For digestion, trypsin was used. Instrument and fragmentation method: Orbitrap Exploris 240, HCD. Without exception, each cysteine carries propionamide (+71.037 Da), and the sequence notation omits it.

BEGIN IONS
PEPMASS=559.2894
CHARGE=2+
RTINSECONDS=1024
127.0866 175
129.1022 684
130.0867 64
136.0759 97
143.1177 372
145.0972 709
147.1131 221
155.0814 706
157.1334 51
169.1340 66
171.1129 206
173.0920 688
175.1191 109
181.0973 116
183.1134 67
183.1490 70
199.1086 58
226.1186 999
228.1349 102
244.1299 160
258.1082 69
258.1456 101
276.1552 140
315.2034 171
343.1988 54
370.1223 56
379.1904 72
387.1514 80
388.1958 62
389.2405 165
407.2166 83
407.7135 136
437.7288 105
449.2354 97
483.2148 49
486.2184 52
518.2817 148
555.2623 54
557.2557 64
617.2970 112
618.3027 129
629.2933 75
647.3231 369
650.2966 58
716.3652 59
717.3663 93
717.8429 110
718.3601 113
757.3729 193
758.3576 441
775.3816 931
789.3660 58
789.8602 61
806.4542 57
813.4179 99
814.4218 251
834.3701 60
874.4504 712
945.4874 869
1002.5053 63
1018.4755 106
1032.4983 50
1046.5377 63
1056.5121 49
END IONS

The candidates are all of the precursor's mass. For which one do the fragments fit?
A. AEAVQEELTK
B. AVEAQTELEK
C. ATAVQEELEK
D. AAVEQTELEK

The answer is ATAVQEELEK, option C. How many b and y ions does each candidate match? 2 for A, 6 for B, 14 for C and 5 for D.

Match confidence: 0.99
Labelled peaks: 129.1022 -> y1-H2O, 130.0867 -> y1-NH3, 143.1177 -> AV-CO internal, 145.0972 -> a2, 147.1131 -> y1, 155.0814 -> b2-H2O, 171.1129 -> AV internal, 173.0920 -> b2, 226.1186 -> b3-H2O, 228.1349 -> VQ internal, 244.1299 -> b3, 258.1082 -> QE internal, 258.1456 -> y2-H2O, 276.1552 -> y2, 315.2034 -> a4, 343.1988 -> b4, 379.1904 -> y6-H2O^2, 387.1514 -> QEE internal, 388.1958 -> y6^2, 389.2405 -> y3, 437.7288 -> y7^2, 486.2184 -> VQEE internal, 518.2817 -> y4, 647.3231 -> y5, 757.3729 -> y6-H2O, 758.3576 -> y6-NH3, 775.3816 -> y6, 874.4504 -> y7, 945.4874 -> y8, 1046.5377 -> y9